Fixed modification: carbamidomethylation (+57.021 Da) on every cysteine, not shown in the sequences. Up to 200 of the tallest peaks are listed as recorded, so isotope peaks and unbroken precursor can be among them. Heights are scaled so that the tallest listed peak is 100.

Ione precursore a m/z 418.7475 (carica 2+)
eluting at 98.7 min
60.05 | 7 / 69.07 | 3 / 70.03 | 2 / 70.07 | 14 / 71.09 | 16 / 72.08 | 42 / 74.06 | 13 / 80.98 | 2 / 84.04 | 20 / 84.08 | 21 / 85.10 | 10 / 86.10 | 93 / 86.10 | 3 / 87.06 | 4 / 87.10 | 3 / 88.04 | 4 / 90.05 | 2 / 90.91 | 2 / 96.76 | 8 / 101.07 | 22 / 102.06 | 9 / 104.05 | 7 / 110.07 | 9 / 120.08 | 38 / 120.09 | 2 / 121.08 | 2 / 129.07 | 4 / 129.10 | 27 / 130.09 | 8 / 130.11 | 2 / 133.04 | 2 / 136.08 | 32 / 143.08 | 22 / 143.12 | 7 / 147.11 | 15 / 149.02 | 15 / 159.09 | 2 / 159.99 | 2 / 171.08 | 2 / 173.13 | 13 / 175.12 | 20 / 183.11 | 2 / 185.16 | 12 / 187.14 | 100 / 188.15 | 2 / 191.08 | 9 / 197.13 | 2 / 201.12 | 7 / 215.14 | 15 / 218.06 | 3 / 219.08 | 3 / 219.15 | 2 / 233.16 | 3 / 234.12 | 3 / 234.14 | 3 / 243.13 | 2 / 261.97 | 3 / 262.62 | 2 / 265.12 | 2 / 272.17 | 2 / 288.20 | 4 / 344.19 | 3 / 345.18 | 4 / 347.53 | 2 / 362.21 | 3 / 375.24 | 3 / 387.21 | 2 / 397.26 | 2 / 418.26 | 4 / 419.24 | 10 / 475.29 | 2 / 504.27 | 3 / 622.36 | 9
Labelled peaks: 147.11 [y1 +K], 234.14 [y2 +S], 622.36 [y5 +FLQ], 215.14 [b2 +TI], 362.21 [b3 +F], 475.29 [b4 +L], 129.10 [y1-H2O], 130.09 [y1-NH3], 345.18 [y3-NH3], 197.13 [b2-H2O], 344.19 [b3-H2O], 74.06 [a1], 187.14 [a2], 60.05 [imm. S], 84.04 [imm. Q-NH3], 84.08 [imm. K-NH3], 86.10 [imm. L/I], 101.07 [imm. Q], 120.08 [imm. F], 87.10 [imm. L/I+i], 121.08 [imm. F+i], 130.11 [y1-H2O+i], 188.15 [a2+i]
ID: TIFLQSK (0.99)
Precursor error: +0.1 ppm
Explained intensity: 55%
Protein match: Uncharacterized protein (TRIADDRAFT_20628, B3RPX3)
Residues: 268-274

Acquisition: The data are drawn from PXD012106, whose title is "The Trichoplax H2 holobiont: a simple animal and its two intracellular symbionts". Species sampled: Trichoplax sp. H2. Sample details: material: whole animals. Protein digestion was performed with trypsin. MS2 spectra: HCD, acquired on Q Exactive.